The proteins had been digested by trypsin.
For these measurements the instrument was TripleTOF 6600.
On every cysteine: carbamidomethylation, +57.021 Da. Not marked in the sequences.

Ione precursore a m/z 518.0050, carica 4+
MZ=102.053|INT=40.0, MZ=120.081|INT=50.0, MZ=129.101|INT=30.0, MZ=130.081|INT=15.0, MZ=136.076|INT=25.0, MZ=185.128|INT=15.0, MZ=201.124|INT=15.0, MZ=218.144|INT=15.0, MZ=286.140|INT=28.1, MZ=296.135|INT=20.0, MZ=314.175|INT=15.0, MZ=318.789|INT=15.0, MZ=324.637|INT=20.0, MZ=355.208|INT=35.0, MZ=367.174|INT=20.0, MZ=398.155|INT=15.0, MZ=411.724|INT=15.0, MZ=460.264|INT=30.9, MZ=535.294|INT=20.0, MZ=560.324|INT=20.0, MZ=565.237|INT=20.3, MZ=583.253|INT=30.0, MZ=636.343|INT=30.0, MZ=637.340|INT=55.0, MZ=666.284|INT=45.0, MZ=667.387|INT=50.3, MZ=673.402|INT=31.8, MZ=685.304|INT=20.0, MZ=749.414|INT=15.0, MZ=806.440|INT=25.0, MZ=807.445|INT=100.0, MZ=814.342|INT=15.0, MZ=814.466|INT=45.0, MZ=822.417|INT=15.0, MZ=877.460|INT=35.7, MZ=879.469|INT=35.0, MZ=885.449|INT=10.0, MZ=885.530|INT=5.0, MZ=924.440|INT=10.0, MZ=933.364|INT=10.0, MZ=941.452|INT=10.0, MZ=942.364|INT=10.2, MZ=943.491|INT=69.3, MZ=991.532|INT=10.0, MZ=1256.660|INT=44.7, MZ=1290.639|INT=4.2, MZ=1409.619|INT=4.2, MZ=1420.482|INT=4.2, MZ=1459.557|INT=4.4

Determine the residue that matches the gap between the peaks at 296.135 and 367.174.
The separation is 71.039, consistent with alanine (A) at residue mass 71.037.

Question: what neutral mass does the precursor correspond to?
M = (m/z − 1.00728) × 4 = 2067.991 Da.

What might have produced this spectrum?
1) ASHAESTEEALEFALQHAK: very high

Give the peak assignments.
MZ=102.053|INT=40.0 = unknown, MZ=120.081|INT=50.0 = Imm-F, MZ=129.101|INT=30.0 = y1-H2O, MZ=130.081|INT=15.0 = unknown, MZ=136.076|INT=25.0 = unknown, MZ=185.128|INT=15.0 = unknown, MZ=201.124|INT=15.0 = y2-NH3, MZ=218.144|INT=15.0 = unknown, MZ=286.140|INT=28.1 = unknown, MZ=296.135|INT=20.0 = b3, MZ=314.175|INT=15.0 = unknown, MZ=318.789|INT=15.0 = unknown, MZ=324.637|INT=20.0 = unknown, MZ=355.208|INT=35.0 = y3, MZ=367.174|INT=20.0 = b4, MZ=398.155|INT=15.0 = unknown, MZ=411.724|INT=15.0 = unknown, MZ=460.264|INT=30.9 = unknown, MZ=535.294|INT=20.0 = unknown, MZ=560.324|INT=20.0 = unknown, MZ=565.237|INT=20.3 = b6-H2O, MZ=583.253|INT=30.0 = b6, MZ=636.343|INT=30.0 = unknown, MZ=637.340|INT=55.0 = unknown, MZ=666.284|INT=45.0 = b7-H2O, MZ=667.387|INT=50.3 = y6, MZ=673.402|INT=31.8 = unknown, MZ=685.304|INT=20.0 = unknown, MZ=749.414|INT=15.0 = unknown, MZ=806.440|INT=25.0 = unknown, MZ=807.445|INT=100.0 = unknown, MZ=814.342|INT=15.0 = unknown, MZ=814.466|INT=45.0 = y7, MZ=822.417|INT=15.0 = unknown, MZ=877.460|INT=35.7 = unknown, MZ=879.469|INT=35.0 = unknown, MZ=885.449|INT=10.0 = unknown, MZ=885.530|INT=5.0 = unknown, MZ=924.440|INT=10.0 = unknown, MZ=933.364|INT=10.0 = unknown, MZ=941.452|INT=10.0 = unknown, MZ=942.364|INT=10.2 = b9, MZ=943.491|INT=69.3 = y8, MZ=991.532|INT=10.0 = unknown, MZ=1256.660|INT=44.7 = y11, MZ=1290.639|INT=4.2 = unknown, MZ=1409.619|INT=4.2 = unknown, MZ=1420.482|INT=4.2 = unknown, MZ=1459.557|INT=4.4 = unknown

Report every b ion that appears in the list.
b3, b4, b6 and b9.

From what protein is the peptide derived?
Pyruvate kinase (CEY00_Acc30482, A0A2R6PFX3), residues 456 to 474 (not unique: other genes encoding it, 1).